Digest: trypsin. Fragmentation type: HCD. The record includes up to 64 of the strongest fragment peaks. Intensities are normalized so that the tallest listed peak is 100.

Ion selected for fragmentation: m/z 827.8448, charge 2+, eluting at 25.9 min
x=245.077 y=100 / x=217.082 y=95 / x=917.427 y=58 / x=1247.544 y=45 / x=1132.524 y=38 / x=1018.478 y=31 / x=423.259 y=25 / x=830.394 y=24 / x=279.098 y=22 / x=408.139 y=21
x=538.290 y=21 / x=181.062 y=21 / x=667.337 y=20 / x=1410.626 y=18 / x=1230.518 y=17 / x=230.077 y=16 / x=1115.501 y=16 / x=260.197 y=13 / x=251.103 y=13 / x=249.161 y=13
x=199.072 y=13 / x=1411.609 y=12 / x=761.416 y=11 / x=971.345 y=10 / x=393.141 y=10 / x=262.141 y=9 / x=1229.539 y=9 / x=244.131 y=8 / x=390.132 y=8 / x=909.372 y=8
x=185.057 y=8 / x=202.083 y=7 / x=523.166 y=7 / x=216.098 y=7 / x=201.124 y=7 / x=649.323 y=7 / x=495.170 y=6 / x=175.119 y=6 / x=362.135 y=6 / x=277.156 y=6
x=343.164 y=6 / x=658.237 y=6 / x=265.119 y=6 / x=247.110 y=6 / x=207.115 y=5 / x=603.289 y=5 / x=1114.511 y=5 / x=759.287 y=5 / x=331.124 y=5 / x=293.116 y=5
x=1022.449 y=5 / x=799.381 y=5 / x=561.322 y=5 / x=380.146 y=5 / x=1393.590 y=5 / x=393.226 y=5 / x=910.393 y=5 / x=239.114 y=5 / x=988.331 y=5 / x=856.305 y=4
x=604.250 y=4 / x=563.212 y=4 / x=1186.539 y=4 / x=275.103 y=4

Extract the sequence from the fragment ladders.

Converting the precursor at m/z 827.8448 (2+) to neutral mass gives 1653.675 Da.

The y series is read from the C-terminus and starts from water plus a proton (19.018):
y2 260.197: +241.179 = maybe K + L/I; order not shown
y3 423.259: +163.062 = Y
y4 538.290: +115.031 = D
y5 667.337: +129.047 = E
y6 830.394: +163.057 = Y
y7 917.427: +87.033 = S
y8 1018.478: +101.051 = T
y9 1132.524: +114.046 = N
y10 1247.544: +115.020 = D
y11 1410.626: +163.082 = Y
Last y ion to whole peptide (MH+): 244.06 = maybe D + E; order not shown

b series, N-terminal residue first, counted from a proton (1.007):
b2 245.077: +244.070 = maybe D + E, or M(+15.99) + P; order not shown
b3 408.139: +163.062 = Y
b4 523.166: +115.027 = D

These singly charged ions give only part of the sequence: [gap 244.070]YDNTSYEDY[gap 241.179].

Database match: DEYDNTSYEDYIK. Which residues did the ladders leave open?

244.070: DE, 244.070 by calculation
241.179: IK, 241.179 by calculation
Total: 1653.668 Da calculated, 1653.675 Da from the precursor.

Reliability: 0.99
Peak annotations:
- internal-DN-CO, 202.08
- internal-NT, 216.10
- a2, 217.08
- internal-DN, 230.08
- b2, 245.08
- internal-YI-CO, 249.16
- internal-SY, 251.10
- y2, 260.20
- internal-EY-CO, 265.12
- internal-EY-H2O, 275.10
- internal-YI, 277.16
- internal-YD, 279.10
- internal-EY, 293.12
- internal-DNT, 331.12
- a3, 380.15
- b3-H2O, 390.13
- internal-YDN, 393.14
- b3, 408.14
- y3, 423.26
- a4, 495.17
- b4, 523.17
- y4, 538.29
- y5-H2O, 649.32
- y5, 667.34
- y6, 830.39
- y7, 917.43
- b8-NH3, 971.35
- y8, 1018.48
- y9-H2O, 1114.51
- y9-NH3, 1115.50
- y9, 1132.52
- y10-H2O, 1229.54
- y10-NH3, 1230.52
- y10, 1247.54
- y11-NH3, 1393.59
- y11, 1410.63